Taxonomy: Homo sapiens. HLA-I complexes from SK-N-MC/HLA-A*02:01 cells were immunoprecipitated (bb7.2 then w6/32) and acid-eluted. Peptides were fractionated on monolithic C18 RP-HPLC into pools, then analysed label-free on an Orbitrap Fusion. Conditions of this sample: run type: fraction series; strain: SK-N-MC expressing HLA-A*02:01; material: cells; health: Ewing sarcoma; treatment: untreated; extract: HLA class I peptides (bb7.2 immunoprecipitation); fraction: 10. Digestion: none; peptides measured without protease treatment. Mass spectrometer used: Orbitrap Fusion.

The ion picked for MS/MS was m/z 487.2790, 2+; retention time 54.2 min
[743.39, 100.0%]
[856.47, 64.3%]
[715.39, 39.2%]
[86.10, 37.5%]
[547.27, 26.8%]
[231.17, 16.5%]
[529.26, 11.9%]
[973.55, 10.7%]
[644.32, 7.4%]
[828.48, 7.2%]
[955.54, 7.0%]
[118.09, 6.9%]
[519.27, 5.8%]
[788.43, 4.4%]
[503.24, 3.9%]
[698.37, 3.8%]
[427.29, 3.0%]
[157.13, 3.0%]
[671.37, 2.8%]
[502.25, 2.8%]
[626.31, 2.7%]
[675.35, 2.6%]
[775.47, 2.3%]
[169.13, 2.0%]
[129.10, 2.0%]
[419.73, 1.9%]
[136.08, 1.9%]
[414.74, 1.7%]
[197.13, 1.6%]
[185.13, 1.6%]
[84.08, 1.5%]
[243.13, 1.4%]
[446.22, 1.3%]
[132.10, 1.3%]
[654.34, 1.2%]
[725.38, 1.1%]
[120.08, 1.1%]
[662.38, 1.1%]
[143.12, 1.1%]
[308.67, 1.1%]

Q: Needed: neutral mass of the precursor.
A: The expression (m/z − 1.00728) × 2 evaluates to 972.543 Da.

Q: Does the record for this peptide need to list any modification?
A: No modification to report.

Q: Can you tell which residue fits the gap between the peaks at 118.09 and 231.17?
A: It works out to 113.08, which fits leucine or isoleucine (L/I) (residue mass 113.08).

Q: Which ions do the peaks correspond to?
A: 743.39 -> b7, 856.47 -> b8, 715.39 -> a7, 86.10 -> immonium L/I, 547.27 -> b5, 231.17 -> y2, 529.26 -> b5-18, 973.55 -> p, 644.32 -> b6, 828.48 -> a8, 118.09 -> y1, 519.27 -> a5, 427.29 -> y4, 626.31 -> b6-18, 169.13 -> internal-PV-28, 419.73 -> b8-18^2, 197.13 -> internal-PV, 446.22 -> b4, 725.38 -> b7-18

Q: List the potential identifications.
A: RMTGTPVLV
Conf.: 99%

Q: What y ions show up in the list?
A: y1, y2 and y4.